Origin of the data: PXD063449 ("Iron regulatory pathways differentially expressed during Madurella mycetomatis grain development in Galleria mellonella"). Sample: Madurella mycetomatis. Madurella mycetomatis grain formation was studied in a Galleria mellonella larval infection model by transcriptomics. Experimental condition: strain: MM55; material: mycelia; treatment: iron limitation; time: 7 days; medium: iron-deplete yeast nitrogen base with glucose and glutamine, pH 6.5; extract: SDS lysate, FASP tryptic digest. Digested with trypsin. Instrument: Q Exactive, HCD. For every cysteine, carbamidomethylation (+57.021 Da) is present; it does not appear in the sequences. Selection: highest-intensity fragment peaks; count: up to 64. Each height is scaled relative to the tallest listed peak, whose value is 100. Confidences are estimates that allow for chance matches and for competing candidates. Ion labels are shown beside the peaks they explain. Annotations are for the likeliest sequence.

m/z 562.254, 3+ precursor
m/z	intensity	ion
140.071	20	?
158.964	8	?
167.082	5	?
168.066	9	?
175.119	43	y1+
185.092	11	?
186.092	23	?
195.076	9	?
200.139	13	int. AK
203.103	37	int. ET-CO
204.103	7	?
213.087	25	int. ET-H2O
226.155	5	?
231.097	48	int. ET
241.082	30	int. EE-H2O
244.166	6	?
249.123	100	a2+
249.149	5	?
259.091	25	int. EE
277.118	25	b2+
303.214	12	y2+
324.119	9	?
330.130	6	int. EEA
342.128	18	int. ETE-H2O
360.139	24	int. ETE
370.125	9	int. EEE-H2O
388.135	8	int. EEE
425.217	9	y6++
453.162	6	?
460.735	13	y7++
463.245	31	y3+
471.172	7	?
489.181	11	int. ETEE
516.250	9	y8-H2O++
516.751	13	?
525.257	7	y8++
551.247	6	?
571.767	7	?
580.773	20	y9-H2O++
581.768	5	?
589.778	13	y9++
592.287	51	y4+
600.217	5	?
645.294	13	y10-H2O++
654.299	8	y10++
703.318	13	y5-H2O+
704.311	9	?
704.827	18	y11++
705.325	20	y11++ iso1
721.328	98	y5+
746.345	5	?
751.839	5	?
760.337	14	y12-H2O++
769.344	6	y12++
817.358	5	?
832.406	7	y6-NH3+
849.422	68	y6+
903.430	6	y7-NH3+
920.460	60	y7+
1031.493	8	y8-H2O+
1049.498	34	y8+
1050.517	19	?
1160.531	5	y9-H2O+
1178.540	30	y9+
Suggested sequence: FETEEEAKEECKR - 99%
Mods: only the fixed ones | Formula: C69H109N19O28S | Cleavages seen: 12 of 12 | Organism: Madurella mycetomatis | Precursor neutral mass: 1683.740 Da